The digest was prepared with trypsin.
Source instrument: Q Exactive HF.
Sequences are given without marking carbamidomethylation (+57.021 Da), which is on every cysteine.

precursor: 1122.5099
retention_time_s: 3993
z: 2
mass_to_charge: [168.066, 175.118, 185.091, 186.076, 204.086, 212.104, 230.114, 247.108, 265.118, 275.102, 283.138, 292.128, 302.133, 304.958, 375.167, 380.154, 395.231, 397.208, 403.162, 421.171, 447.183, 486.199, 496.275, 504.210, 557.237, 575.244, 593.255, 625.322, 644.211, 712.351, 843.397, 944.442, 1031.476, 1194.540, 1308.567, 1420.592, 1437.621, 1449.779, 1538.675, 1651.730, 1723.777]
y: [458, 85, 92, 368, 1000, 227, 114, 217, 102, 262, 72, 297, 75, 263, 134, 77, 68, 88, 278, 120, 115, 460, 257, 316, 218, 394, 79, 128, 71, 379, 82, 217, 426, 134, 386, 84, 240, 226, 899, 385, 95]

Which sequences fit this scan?
EYQTAITENYSTMSETTFK, very high, 99%

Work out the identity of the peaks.
395.231 = y3 | 496.275 = y4 | 625.322 = y5 | 712.351 = y6 | 843.397 = y7 | 944.442 = y8 | 1031.476 = y9 | 1194.540 = y10 | 1308.567 = y11 | 1437.621 = y12 | 1538.675 = y13 | 1651.730 = y14 | 421.171 = b3 | 593.255 = b5 | 1420.592 = y12-NH3 | 275.102 = b2-H2O | 403.162 = b3-H2O | 504.210 = b4-H2O | 575.244 = b5-H2O | 265.118 = a2 | 212.104 = int. QT-H2O | 230.114 = int. QT | 292.128 = int. YQ

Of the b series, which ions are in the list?
b3 and b5.

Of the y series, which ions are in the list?
y3, y4, y5, y6, y7, y8, y9, y10, y11, y12, y13 and y14.

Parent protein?
F-actin-capping protein subunit alpha (DPMN_121042, A0A9D4GM09), residues 237 to 255.